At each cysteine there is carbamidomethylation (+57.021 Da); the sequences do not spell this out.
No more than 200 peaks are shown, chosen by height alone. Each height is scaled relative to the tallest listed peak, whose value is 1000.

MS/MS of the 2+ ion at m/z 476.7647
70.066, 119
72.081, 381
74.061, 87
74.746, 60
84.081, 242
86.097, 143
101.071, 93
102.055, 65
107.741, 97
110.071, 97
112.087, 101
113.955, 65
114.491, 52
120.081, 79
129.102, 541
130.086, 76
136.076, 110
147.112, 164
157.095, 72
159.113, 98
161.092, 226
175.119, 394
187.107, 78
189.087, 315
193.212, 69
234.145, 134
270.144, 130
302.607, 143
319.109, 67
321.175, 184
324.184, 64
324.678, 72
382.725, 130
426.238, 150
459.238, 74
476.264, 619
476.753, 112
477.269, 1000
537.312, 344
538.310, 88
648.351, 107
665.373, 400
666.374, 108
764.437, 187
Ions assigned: 175.119 (y1) | 537.312 (y4) | 665.373 (y5) | 764.437 (y6) | 382.725 (y6²⁺) | 426.238 (y7²⁺) | 189.087 (b2) | 648.351 (y5-NH3) | 324.184 (y5-H2O²⁺) | 324.678 (y5-NH3²⁺) | 270.144 (b3-H2O) | 74.061 (a1) | 161.092 (a2) | 159.113 (int(SV-CO)) | 187.107 (int(SV)) | 72.081 (imm(V)) | 84.081 (imm(K-NH3)) | 101.071 (imm(Q)) | 112.087 (imm(R-NH3)) | 120.081 (imm(F)) | 538.310 (y4 iso1) | 666.374 (y5 iso1)
Suggested sequence: TSVQSFKR
Chance of being right: 0.99
Monoisotopic mass: 951.5138 Da; Backbone bonds with an ion: 5 of 7; Protein: Coatomer subunit alpha (ASPBRDRAFT_196184, A0A1L9UK38); Position in protein: 292-299

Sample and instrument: Source species: Aspergillus brasiliensis CBS 101740. Experimental condition: strain: CBS 101740; material: conidia; treatment: untreated control; dose: 0 J/cm2. Protease: trypsin. Data were collected on Q Exactive HF.